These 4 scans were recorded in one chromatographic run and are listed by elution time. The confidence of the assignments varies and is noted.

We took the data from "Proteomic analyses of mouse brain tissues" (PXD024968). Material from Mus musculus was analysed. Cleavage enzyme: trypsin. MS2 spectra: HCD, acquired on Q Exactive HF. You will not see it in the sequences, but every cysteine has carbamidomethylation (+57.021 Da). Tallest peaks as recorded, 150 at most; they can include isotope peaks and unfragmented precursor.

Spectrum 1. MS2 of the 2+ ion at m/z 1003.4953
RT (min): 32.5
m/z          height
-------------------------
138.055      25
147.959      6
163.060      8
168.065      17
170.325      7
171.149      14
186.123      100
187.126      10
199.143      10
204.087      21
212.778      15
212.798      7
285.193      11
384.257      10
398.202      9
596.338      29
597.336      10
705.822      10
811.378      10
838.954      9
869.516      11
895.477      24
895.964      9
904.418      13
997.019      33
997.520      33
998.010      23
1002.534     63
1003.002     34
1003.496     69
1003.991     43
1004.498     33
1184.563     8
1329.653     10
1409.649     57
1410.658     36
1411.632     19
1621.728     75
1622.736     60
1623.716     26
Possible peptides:
#1 VVGKPDPECEWYKNGVK with an M+1 precursor: 60%
Neutral mass: 2004.976 Da (M+1 peak)
Labelled peaks:
ion	m/z
y11	1409.649
y13	1621.728
y13^2	811.378
b2	199.143
b4	384.257
b6	596.338
y3-18	285.193
a2	171.149
int. GKPD	398.202
b6+i	597.336
y11+i	1410.658
y13+i	1622.736

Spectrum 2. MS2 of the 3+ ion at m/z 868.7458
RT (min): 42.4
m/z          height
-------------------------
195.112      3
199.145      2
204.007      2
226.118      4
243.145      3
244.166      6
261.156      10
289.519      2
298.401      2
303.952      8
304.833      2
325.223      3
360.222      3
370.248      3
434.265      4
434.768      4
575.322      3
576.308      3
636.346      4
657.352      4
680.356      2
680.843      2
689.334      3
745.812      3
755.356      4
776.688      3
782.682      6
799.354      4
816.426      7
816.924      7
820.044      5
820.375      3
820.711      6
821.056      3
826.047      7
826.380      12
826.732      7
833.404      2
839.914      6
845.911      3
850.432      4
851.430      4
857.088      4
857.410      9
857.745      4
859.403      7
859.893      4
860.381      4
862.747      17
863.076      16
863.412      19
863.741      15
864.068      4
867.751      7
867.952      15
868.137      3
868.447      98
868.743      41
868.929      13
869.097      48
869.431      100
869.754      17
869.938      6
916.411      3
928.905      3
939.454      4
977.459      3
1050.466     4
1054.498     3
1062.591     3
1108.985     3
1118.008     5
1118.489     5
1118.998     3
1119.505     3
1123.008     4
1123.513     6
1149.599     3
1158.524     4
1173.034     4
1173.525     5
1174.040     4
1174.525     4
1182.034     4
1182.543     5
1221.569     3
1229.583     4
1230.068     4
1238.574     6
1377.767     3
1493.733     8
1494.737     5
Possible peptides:
#1 KIQHELEEAEERADIAESQVNK + a calcium ion in place of two protons (+37.947 Da) (site open): 20%
#2 KLQHELEEAEERADIAESQVNK + a calcium ion in place of two protons (+37.947 Da) (site open): 20%
Leucine and isoleucine cannot be told apart here.
Neutral mass: 2603.216 Da
Labelled peaks (first sequence):
ion	m/z
y2	261.156
y3	360.222
y5	575.322
y12^2	680.356
y14^2	799.354
y19^2	1118.008
y20^2	1182.034
y21^2	1238.574
y21^3	826.047
b3	370.248
b5	636.346
b19^2	1123.008
b21^2	1229.583
y2-18	243.145
y19-18^2	1108.985
y20-18^2	1173.034
y21-17^2	1230.068
b18-17^2	1050.466
prec-18^3	862.747
y21^3+i	826.380
prec-18^3+i	863.076
prec-18^3+2i	863.412
prec-18^3+3i	863.741
b19^2+i	1123.513
y20-18^2+i	1173.525
y20^2+i	1182.543

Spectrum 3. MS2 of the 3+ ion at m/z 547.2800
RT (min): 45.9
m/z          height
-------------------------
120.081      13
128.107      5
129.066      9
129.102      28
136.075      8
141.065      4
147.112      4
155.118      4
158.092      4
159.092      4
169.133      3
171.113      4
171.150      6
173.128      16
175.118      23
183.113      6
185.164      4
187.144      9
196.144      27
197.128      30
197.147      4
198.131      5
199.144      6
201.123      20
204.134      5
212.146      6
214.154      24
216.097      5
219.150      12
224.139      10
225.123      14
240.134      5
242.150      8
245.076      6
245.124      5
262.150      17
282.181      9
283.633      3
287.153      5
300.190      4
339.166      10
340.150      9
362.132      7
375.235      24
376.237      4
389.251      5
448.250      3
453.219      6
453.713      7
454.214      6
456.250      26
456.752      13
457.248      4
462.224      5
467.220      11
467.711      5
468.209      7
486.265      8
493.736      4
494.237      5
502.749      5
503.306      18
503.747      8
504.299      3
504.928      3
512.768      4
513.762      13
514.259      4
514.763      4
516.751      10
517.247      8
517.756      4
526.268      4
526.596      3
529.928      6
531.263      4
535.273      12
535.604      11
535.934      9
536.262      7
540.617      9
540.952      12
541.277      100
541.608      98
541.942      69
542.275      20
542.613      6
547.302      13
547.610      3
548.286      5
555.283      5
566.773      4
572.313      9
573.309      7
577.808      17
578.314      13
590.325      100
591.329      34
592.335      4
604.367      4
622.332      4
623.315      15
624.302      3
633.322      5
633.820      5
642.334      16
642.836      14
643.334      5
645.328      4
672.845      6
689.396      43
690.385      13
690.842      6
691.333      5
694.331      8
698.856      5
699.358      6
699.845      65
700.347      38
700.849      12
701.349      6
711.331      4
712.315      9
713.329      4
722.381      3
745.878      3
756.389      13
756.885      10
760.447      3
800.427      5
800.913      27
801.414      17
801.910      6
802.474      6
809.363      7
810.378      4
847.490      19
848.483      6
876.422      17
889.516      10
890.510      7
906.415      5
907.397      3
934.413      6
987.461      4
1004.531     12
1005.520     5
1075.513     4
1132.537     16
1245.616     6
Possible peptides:
#1 QLDEKDSLVSQLSR + a sodium ion in place of a proton (+21.982 Da) (site open): 90%
Neutral mass: 1638.818 Da
Labelled peaks:
ion	m/z
y1	175.118
y2	262.150
y3	375.235
y5	590.325
y6	689.396
y7	802.474
y8	889.516
y9^2	513.762
y10^2	577.808
y11^2	642.334
y12^2	699.845
y13^2	756.389
b2	242.150
y1-17	158.092
y2-17	245.124
y4-17	486.265
y5-18	572.313
y5-17	573.309
y5-17^2	287.153
y11-18^2	633.322
y11-17^2	633.820
y12-18^2	690.842
y12-17^2	691.333
b2-18	224.139
b2-17	225.123
b3-18	339.166
b3-17	340.150
b4-18	468.209
b8-17	934.413
b8-18^2	467.220
b8-17^2	467.711
b9-18^2	516.751
b11-18^2	624.302
a2	214.154
prec-18^3	541.277
int. SL-28	173.128
int. SL-18	183.113
int. SL	201.123
int. SQ	216.097
int. DE	245.076
int. SLV-18	282.181
int. SLV	300.190
y3+i	376.237
y9^2+i	514.259
y9^2+2i	514.763
prec-18^3+i	541.608
prec-18^3+2i	541.942
prec-18^3+3i	542.275
y10^2+i	578.314
y5+i	591.329
y5+2i	592.335
y11^2+i	642.836
y11^2+2i	643.334
y12^2+i	700.347
y12^2+2i	700.849
y12^2+3i	701.349
y13^2+i	756.885

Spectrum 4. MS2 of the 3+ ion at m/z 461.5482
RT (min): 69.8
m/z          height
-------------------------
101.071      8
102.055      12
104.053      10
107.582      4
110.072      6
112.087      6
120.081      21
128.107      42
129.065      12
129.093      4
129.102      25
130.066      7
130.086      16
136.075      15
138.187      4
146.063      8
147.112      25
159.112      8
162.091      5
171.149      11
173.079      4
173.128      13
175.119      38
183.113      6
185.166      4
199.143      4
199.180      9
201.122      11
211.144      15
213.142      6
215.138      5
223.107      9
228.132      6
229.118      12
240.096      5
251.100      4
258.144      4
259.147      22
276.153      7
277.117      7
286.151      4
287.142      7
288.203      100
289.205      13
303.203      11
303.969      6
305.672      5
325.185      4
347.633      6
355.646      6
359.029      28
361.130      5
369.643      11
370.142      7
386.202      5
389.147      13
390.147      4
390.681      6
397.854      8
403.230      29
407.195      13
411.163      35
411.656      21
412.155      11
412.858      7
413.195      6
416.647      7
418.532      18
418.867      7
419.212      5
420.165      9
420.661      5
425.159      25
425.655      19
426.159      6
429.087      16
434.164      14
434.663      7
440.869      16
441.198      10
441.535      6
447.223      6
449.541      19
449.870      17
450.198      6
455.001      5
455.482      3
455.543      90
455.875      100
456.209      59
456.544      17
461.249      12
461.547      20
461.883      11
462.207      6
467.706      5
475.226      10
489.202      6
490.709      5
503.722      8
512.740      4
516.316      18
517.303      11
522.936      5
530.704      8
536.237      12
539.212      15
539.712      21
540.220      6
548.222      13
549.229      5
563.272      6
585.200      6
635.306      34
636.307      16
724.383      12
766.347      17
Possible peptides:
#1 EQTMLPELDLR, carrying a calcium ion in place of two protons (+37.947 Da) at an undetermined site: 90%
Neutral mass: 1381.623 Da
Labelled peaks:
ion	m/z
y1	175.119
y2	288.203
y3	403.230
y4	516.316
y6^2	390.681
y7^2	447.223
y8^2	512.740
y9^2	563.272
y10^3	418.532
y3-17	386.202
b2-18	240.096
a1	102.055
prec-18^3	455.543
prec-17^3	455.875
prec^3	461.547
imm(Q)	101.071
imm(M)	104.053
imm(R-17)	112.087
y2+i	289.205
y10^3+i	418.867
prec-17^3+i	456.209
prec-17^3+2i	456.544
prec^3+i	461.883